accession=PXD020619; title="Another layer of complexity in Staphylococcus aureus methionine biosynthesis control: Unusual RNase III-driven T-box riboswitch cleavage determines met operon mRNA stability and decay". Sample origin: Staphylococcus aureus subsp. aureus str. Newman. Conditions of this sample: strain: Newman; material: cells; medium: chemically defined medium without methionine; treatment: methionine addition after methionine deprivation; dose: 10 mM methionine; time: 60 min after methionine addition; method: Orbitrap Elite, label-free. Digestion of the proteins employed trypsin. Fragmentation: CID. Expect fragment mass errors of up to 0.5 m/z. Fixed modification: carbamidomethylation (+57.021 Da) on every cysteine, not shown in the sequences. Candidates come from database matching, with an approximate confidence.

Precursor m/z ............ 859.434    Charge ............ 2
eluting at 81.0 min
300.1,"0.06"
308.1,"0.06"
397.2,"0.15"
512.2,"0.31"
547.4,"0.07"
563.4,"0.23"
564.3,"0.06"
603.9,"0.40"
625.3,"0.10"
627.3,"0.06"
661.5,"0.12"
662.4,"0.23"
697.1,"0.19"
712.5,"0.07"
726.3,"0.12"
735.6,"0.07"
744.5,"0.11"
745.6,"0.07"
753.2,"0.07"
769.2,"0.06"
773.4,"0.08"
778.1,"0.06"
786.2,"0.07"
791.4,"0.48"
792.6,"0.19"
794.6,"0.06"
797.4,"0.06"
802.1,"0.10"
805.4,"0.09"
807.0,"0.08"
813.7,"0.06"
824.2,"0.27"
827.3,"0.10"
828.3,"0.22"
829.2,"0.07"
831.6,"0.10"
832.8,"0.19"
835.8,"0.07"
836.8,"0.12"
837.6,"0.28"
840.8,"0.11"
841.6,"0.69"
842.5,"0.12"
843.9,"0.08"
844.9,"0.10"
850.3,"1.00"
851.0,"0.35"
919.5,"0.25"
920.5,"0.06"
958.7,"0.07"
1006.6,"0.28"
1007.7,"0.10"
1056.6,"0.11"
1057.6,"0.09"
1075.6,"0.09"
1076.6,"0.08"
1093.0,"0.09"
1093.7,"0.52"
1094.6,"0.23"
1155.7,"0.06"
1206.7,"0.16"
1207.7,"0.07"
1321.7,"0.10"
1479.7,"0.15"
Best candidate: [Gln->pyro-Glu]-QTIADLSSKEVSEATR
How sure: firm
Competing matches: none in contention
PTMs: cyclisation to pyroglutamate on the N-terminus
Molecular formula: C71H120N20O29
Calculated mass: 1716.8530 Da
Matched intensity: 58%
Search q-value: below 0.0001
From protein: Triosephosphate isomerase (tpiA, A6QF83)
Residues: 194-209
Fragment ions: 308.1 -> b3-H2O, 397.2 -> b4, 512.2 -> b5, 547.4 -> y10++, 563.4 -> y5, 564.3 -> y5 isotope, 603.9 -> y11++, 625.3 -> b6, 661.5 -> y12++, 662.4 -> y6, 697.1 -> y13++, 712.5 -> b7, 744.5 -> y14-H2O++, 773.4 -> y7-H2O, 791.4 -> y7, 792.6 -> y7 isotope, 850.3 -> prec-H2O++, 919.5 -> y8, 920.5 -> y8 isotope, 1006.6 -> y9, 1007.7 -> y9 isotope, 1056.6 -> b10, 1057.6 -> b10 isotope, 1075.6 -> y10-H2O, 1093.7 -> y10, 1094.6 -> y10 isotope, 1155.7 -> b11, 1206.7 -> y11, 1207.7 -> y11 isotope, 1321.7 -> y12